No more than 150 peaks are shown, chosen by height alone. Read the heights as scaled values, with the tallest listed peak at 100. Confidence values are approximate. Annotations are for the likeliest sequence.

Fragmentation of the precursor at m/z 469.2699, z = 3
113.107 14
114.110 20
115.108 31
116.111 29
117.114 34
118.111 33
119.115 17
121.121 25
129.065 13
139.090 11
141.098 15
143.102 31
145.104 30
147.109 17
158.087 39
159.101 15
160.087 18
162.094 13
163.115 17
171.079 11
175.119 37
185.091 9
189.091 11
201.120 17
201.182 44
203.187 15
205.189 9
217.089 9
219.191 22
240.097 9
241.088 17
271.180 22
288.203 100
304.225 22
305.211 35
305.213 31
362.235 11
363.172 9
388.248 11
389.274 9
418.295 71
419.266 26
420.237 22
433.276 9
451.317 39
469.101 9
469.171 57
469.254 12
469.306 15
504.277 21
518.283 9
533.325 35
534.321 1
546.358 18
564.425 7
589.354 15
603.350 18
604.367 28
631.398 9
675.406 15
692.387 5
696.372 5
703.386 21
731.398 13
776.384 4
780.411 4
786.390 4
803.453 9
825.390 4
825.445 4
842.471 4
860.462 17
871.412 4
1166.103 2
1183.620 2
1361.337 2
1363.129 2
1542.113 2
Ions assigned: 113.107 (reporter ion) | 114.110 (reporter ion) | 115.108 (reporter ion) | 116.111 (reporter ion) | 117.114 (reporter ion) | 118.111 (reporter ion) | 119.115 (reporter ion) | 121.121 (reporter ion) | 175.119 (y1) | 271.180 (y2-17) | 288.203 (y2) | 305.213 (cleaved tag) | 418.295 (b1) | 504.277 (y4) | 546.358 (b2) | 603.350 (y5) | 675.406 (b3) | 731.398 (y6) | 803.453 (b4) | 860.462 (y7)
Interpretation: [iTRAQ8plex]-LQEQVTDLR
Match probability: 0.99
PTMs: an iTRAQ 8-plex tag on the N-terminus | Bonds covered: 7 of 8 | Taxon: Homo sapiens | Measured neutral mass: 1404.788 Da

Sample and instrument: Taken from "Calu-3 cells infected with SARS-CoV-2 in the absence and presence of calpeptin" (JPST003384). Material from Homo sapiens was analysed. Sample details: strain: Calu-3; material: cells. The digest was prepared with trypsin. Instrument: TripleTOF 5600.